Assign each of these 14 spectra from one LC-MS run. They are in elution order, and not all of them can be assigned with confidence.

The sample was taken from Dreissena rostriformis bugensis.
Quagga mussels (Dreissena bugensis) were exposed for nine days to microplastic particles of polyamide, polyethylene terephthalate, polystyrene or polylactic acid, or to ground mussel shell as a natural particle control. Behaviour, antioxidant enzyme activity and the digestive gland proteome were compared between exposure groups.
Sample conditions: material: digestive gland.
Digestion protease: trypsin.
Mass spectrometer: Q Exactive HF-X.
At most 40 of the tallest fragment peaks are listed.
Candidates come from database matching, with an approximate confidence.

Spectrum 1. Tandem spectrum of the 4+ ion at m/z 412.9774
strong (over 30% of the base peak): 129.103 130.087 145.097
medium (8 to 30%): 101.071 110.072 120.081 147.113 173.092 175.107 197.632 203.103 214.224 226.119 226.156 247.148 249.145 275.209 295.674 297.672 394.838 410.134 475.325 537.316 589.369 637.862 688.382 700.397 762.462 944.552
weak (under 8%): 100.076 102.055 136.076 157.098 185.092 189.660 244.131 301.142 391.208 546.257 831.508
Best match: TATTSDKNLQNSLKK
Confidence: very strong, 99%
Alternatives: none found
Mods: none
Neutral mass: 1647.880 Da
What each peak is:
ion	m/z
y1 +K	147.113
y2 +K	275.209
y4 +SL	475.325
y5 +N	589.369
y8 +NLQ	944.552
y11++ +SDK	637.862
y12++ +T	688.382
b2 +TA	173.092
y1-H2O	129.103
y1-NH3	130.087
y6-NH3	700.397
a2	145.097
imm. Q	101.071

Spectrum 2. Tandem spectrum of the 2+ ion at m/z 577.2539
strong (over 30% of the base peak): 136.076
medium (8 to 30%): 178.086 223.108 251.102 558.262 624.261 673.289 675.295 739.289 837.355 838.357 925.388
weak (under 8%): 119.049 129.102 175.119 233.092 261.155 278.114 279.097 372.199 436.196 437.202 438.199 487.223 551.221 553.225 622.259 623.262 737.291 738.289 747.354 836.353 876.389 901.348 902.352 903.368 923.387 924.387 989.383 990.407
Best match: YNEDEELNK
Confidence: strong, 90%
Alternatives: none found
Mods: none
Neutral mass: 1152.493 Da
What each peak is:
ion	m/z
y2 +NK	261.155
y6	747.354
y7 +E	876.389
b2 +YN	278.114
y1-H2O	129.102
b8-H2O	989.383
imm. Y	136.076

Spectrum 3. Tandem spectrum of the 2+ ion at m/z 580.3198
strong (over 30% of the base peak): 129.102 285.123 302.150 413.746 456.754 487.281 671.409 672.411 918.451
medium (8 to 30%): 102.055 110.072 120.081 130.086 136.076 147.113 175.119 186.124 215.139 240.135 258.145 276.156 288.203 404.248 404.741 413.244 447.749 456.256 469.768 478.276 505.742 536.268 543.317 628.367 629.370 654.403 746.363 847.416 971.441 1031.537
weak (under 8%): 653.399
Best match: KLATAEEELR
Confidence: strong, 90%
Alternatives: none found
Mods: none
Neutral mass: 1158.625 Da
What each peak is:
ion	m/z
y1 +R	175.119
y2 +L	288.203
y6	746.363
y7 +T	847.416
y8 +A	918.451
y9 +L	1031.537
imm. E	102.055

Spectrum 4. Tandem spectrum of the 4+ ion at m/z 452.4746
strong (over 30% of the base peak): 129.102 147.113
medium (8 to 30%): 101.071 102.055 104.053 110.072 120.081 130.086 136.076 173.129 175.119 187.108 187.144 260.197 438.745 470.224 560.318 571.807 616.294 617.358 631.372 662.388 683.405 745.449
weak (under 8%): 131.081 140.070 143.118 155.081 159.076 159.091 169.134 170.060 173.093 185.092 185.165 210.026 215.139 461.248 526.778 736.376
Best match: ETKEEQADMKEDLLK
Confidence: strong, 90%
Alternatives: none found
Mods: none
Neutral mass: 1805.869 Da
What each peak is:
ion	m/z
y1 +K	147.113
y2 +L	260.197
y3++ +L	187.144
y6 +KED	745.449
y7++ +M	438.745
y1-H2O	129.102
y1-NH3	130.086
b4-H2O	470.224
a1	102.055
imm. Q	101.071
imm. M	104.053

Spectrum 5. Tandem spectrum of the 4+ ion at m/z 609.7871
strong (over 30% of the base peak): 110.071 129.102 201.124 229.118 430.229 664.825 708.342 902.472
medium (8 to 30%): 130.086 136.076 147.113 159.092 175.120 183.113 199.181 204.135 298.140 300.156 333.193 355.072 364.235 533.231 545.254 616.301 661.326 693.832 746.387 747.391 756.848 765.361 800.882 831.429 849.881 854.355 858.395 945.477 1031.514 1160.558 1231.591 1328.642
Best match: ILHTGVC(cam)HTDAYTLDGHDPEGK
Confidence: strong, 90%
Alternatives: none found
Mods: carbamidomethylation on C7
Neutral mass: 2435.119 Da
What each peak is:
ion	m/z
y1 +K	147.113
y2 +G	204.135
y4 +PE	430.229
y5 +D	545.254
y8 +DGH	854.355
b3 +ILH	364.235
y1-H2O	129.102
y1-NH3	130.086
a2	199.181
imm. H	110.071
imm. Y	136.076
Likely interfering peptide: IDANSPAEEAGLKENDR (3+, m/z 610.29): y1 175.120, b2 229.118, b3 300.156, y4 533.231, y5 661.326, y7 831.429, y8 902.472, y9 1031.514, y10 1160.558, y11 1231.591, y12 1328.642

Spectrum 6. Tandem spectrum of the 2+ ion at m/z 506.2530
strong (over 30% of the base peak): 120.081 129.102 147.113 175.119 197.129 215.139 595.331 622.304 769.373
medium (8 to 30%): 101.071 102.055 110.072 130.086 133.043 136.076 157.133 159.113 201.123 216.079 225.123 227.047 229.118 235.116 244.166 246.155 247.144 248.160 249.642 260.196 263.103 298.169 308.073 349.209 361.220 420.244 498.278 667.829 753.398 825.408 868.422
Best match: ELFDSATTK
Confidence: very strong, 99%
Alternatives: none found
Mods: none
Neutral mass: 1010.491 Da
What each peak is:
ion	m/z
y1 +K	147.113
y2 +T	248.160
y3 +T	349.209
y4 +A	420.244
y6 +DS	622.304
y7 +F	769.373
y1-H2O	129.102
y1-NH3	130.086
b2-H2O	225.123
a1	102.055
a2	215.139
imm. F	120.081

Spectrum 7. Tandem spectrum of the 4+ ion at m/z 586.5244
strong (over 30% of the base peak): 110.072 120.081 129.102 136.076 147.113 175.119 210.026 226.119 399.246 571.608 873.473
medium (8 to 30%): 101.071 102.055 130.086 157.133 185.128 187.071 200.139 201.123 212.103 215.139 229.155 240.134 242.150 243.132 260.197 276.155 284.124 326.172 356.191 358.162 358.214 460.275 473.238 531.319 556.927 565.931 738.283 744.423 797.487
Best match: DKDDTVDHSMDTDAPQQLALK
Confidence: weak, 60%
Alternatives: other - weak, 40%
Neutral mass: 2342.068 Da
What each peak is:
ion	m/z
y1 +K	147.113
y2 +L	260.197
y7	797.487
y7++	399.246
b13++	738.283
y1-H2O	129.102
y1-NH3	130.086
b2-H2O	226.119
int DAP	284.124
imm. Q	101.071
imm. H	110.072

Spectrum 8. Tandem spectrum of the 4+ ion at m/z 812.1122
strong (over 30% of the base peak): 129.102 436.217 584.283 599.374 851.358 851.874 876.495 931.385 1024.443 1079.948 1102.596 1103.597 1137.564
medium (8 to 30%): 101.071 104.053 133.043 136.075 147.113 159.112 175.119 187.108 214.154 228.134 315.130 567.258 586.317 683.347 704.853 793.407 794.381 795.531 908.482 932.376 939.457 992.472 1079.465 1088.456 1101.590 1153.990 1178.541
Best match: QLGPGMVQQMQSVC(cam)PEC(cam)HGEGESISEKDK
Confidence: strong, 90%
Alternatives: none found
Mods: carbamidomethylation on C14 and carbamidomethylation on C17
Neutral mass: 3244.420 Da
What each peak is:
ion	m/z
y1 +K	147.113
y9	992.472
y11 +GE	1178.541
y15++	851.358
y16++ +C(cam)	931.385
y18++ +SV	1024.443
y19++ +Q	1088.456
y20++ +M	1153.990
b6	584.283
b7 +V	683.347
b9 +QQ	939.457
y1-H2O	129.102
y3-NH3++	187.108
y19-H2O++	1079.465
y19-NH3++	1079.948
b5-NH3	436.217
b6-NH3	567.258
b8-H2O	793.407
b8-NH3	794.381
a1	101.071
a2	214.154
int VQ	228.134
imm. M	104.053
imm. C(cam)	133.043

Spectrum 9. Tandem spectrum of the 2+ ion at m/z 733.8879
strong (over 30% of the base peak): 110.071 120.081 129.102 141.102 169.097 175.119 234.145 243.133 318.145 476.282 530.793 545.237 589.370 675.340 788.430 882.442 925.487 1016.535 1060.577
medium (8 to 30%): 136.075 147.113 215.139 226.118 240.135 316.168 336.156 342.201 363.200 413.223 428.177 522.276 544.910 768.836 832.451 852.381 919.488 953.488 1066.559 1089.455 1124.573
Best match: STFAPQNNFLISK
Confidence: strong, 90%
Alternatives: none found
Mods: none
Neutral mass: 1465.761 Da
What each peak is:
ion	m/z
y1 +K	147.113
y2 +S	234.145
y9	1060.577
y9++	530.793
b3 +STF	336.156
y1-H2O	129.102
y5-H2O	589.370
y9-NH3++	522.276
b3-H2O	318.145
int FAP	316.168
imm. F	120.081

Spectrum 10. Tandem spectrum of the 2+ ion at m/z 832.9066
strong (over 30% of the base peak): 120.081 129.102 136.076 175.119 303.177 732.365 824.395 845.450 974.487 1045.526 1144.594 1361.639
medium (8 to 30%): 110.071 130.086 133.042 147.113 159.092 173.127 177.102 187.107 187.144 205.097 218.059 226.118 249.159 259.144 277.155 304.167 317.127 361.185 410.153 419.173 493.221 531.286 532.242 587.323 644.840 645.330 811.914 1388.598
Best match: GFVGC(cam)VAELSINDQR
Confidence: very strong, 99%
Alternatives: none found
Mods: carbamidomethylation on C5
Neutral mass: 1663.799 Da
What each peak is:
ion	m/z
y1 +R	175.119
y2 +Q	303.177
y4 +ND	532.242
y5 +I	645.330
y6 +S	732.365
y7 +L	845.450
y8 +E	974.487
y9 +A	1045.526
y10 +V	1144.594
y12 +GC(cam)	1361.639
b2 +GF	205.097
b3 +V	304.167
b4 +G	361.185
a2	177.102
precursor-NH3++	824.395
int GC(cam)	218.059
int VGC(cam)	317.127
imm. F	120.081
imm. C(cam)	133.042

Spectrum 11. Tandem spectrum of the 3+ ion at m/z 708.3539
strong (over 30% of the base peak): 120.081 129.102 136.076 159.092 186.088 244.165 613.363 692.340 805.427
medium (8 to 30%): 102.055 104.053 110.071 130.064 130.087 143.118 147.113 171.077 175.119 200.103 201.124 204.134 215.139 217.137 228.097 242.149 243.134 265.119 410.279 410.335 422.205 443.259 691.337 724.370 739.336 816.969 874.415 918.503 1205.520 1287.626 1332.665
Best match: SGTSGSWKPMWLLGNVSMGK
Confidence: strong, 90%
Alternatives: none found
Mods: none
Neutral mass: 2122.040 Da
What each peak is:
ion	m/z
y1 +K	147.113
y2 +G	204.134
y4 +SM	422.205
y7 +GNV	692.340
y8 +L	805.427
y9 +L	918.503
y12 +PMW	1332.665
b11	1205.520
y1-H2O	129.102
y1-NH3	130.087
b3-H2O	228.097
imm. M	104.053
imm. W	159.092

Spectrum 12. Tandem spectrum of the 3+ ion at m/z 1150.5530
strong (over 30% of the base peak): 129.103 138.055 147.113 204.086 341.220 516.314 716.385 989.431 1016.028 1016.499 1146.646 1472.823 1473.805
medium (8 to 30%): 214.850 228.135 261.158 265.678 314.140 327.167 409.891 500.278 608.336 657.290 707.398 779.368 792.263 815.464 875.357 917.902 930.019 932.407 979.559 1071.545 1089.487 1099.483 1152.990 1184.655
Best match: KQGSVSDNSC(cam)HLFC(cam)ELDPTQPASAIVNFVTK
Confidence: strong, 90%
Alternatives: none found
Mods: carbamidomethylation on C10 and carbamidomethylation on C14
Neutral mass: 3448.637 Da
What each peak is:
ion	m/z
y1 +K	147.113
y5	608.336
y6 +V	707.398
y11	1146.646
y14 +PTQ	1472.823
b5	500.278
b12++	657.290
b15++ +FC(cam)E	875.357
b17++ +LD	989.431
y1-H2O	129.103

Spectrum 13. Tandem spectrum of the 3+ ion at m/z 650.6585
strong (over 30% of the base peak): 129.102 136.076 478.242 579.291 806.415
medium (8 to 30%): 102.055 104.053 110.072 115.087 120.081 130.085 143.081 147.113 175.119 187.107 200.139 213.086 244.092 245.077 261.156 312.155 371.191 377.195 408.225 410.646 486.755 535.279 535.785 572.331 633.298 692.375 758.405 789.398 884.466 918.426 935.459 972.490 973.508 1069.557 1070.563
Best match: LKDVIDEAMENLTTMAR
Confidence: very strong, 98%
Alternatives: none found
Mods: none
Neutral mass: 1948.954 Da
What each peak is:
ion	m/z
y1 +R	175.119
y3 +MA	377.195
y4 +T	478.242
y5 +T	579.291
y6 +L	692.375
y7 +N	806.415
y8 +E	935.459
b8	884.466
y7-NH3	789.398
y8-NH3	918.426
int EN	244.092
int DE	245.077
imm. E	102.055
imm. M	104.053

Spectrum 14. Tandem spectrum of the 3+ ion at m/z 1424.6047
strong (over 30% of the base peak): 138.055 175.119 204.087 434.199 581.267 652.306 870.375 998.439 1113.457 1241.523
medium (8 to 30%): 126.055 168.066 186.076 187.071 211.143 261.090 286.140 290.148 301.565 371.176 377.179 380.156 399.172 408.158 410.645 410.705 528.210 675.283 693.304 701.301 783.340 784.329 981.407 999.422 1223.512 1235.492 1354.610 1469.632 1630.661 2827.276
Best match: EGVMEFLLMNHPLDC(cam)PIC(cam)DQGGEC(cam)DLQDQSMAFGSDR
Confidence: strong, 90%
Alternatives: none found
Mods: carbamidomethylation on C15, carbamidomethylation on C18 and carbamidomethylation on C24
Neutral mass: 4270.792 Da
What each peak is:
ion	m/z
y1 +R	175.119
y2 +D	290.148
y3 +S	377.179
y4 +G	434.199
y5 +F	581.267
y6 +A	652.306
y7 +M	783.340
y8 +S	870.375
y9 +Q	998.439
y10 +D	1113.457
y11 +Q	1241.523
y12 +L	1354.610
y13 +D	1469.632
b2 +EG	187.071
b3 +V	286.140
y9-NH3	981.407
y11-H2O	1223.512
b4-H2O	399.172
b5-H2O	528.210
b6-H2O	675.283
int PL	211.143
int ME	261.090
int C(cam)PI	371.176
int MEF	408.158